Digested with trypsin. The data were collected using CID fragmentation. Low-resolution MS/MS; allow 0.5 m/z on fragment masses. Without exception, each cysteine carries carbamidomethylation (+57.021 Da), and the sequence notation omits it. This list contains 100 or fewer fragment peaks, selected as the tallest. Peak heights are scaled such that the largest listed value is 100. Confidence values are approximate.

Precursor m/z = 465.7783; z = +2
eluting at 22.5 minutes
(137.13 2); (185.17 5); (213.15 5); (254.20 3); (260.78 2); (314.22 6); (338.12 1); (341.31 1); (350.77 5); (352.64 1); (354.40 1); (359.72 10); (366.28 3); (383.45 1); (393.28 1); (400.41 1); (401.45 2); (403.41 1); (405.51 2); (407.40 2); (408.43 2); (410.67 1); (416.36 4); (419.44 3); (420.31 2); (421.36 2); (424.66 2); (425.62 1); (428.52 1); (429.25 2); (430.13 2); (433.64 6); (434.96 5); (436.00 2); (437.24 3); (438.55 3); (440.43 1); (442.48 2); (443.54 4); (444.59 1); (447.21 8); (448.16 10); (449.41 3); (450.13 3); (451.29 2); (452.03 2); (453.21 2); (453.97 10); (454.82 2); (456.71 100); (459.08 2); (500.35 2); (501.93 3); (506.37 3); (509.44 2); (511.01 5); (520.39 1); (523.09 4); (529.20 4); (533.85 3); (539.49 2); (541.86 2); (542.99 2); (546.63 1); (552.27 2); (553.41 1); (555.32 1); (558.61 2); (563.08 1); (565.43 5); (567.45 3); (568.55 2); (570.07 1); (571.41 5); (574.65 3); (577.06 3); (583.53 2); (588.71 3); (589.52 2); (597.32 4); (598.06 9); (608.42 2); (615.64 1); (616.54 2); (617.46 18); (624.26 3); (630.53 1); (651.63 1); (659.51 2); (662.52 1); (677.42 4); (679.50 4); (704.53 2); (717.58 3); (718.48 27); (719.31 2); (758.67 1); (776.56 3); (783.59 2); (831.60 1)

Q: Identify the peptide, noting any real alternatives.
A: VLTPHEVK[Label:13C(6)15N(2)]
Estimated confidence: secure

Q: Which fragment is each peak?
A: 254.20: y2, 617.46: y5, 718.48: y6, 359.72: y6 2+, 213.15: b2, 314.22: b3, 677.42: b6, 776.56: b7, 366.28: y3-NH3, 185.17: a2, 456.71: precursor-H2O 2+, 719.31: y6 isotope

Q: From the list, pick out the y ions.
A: y2, y5 and y6.

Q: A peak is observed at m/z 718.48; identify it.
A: You are looking at y6 at m/z 718.48, which corresponds to the last 6 residues (TPHEVK), charge 1+.